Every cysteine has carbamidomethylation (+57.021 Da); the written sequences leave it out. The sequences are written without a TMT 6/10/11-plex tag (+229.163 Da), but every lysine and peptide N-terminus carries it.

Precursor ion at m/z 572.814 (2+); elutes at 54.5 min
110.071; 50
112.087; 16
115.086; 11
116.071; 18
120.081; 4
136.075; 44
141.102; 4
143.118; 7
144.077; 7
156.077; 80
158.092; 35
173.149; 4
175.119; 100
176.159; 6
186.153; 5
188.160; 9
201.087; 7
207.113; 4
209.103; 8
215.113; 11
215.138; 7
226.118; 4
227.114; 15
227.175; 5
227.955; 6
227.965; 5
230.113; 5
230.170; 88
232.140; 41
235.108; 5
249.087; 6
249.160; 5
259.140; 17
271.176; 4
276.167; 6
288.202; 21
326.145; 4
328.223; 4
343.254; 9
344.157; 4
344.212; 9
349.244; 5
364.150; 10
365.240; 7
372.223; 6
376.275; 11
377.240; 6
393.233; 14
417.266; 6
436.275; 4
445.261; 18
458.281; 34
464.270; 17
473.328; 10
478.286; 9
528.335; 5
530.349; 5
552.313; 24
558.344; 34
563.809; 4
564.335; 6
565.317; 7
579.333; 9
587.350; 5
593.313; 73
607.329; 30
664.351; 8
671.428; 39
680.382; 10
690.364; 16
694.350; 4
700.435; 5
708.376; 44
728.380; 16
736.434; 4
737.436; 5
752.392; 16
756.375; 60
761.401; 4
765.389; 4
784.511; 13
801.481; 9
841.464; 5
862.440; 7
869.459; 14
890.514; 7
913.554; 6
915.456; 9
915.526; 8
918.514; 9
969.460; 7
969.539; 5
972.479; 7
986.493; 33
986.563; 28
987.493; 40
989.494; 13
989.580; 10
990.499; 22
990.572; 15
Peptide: YAEYLTR (99%)
Formula: C50[13C]4H82N11[15N]O15
Theoretical neutral mass: 1143.6127 Da
Matched intensity: 37%
Cleavages seen: 6 of 6
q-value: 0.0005
Protein: ubiquitinyl hydrolase 1 (Usp10, Q9W0L7)
Peak assignments: {"y1+": 175.119, "whole tag": 230.170, "b3+": 593.313, "b4+": 756.375, "Imm-Y": 136.075, "y1-NH3+": 158.092, "y4+": 552.313, "y2-NH3+": 259.140, "b2+": 464.270, "a4+": 728.380, "Imm-R-NH3": 112.087, "y6+": 752.392, "b1+": 393.233, "b5+": 869.459, "int. AEY": 364.150, "a3+": 565.317, "a1+": 365.240, "y2+": 276.167, "y3-NH3+": 372.223, "a5+": 841.464, "prec-H2O++": 563.809, "a2+": 436.275}

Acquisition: Taxonomy: Drosophila melanogaster. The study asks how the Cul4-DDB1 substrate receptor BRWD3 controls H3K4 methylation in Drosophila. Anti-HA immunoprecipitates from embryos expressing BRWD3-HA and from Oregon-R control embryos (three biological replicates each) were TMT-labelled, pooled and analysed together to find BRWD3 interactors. 18-24 h embryos lysed in NP40 buffer; anti-HA magnetic bead IP; methanol/chloroform precipitation, trypsin digestion, TMT10plex labelling, pooled; MudPIT (C18/SCX) nanoLC-MS/MS with data-dependent HCD on Orbitrap. Experimental condition: material: embryos; time: 18-24 h after egg laying; extract: anti-HA immunoprecipitation; mixed conditions: BRWD3-HA IP and Oregon-R control IP, 3 replicates each. Proteins were subjected to digestion with trypsin. Fragmentation was carried out by HCD, with Orbitrap Fusion as the instrument.